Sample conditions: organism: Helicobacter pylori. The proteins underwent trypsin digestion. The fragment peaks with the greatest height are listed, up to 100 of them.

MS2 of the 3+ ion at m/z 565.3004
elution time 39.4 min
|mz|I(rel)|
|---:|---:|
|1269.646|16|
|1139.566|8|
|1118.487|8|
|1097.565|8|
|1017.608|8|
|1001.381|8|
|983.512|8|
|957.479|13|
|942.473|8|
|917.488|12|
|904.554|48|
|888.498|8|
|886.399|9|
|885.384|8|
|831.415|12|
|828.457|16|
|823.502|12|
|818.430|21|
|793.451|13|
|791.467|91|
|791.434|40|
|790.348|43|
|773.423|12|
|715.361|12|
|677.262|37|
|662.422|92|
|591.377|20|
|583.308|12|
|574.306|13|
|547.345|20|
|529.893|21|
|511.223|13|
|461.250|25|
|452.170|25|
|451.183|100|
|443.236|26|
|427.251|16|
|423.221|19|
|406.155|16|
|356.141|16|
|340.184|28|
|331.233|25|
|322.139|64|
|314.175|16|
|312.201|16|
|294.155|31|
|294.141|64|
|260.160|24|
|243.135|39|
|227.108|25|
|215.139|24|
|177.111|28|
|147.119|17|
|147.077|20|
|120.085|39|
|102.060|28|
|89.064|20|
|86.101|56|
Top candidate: [Carbamidomethyl]-TYEPEILEALFIAK - moderate, 65%; or other - very weak, 35%
Assigned peaks:
b3+	451.183
y6+	662.422
y7+	791.467
a2+	294.141
b2+	322.139
y8+	904.554
b6+	790.348
int. PEI	340.184
y3+	331.233
y5+	591.377
int. ILEA	427.251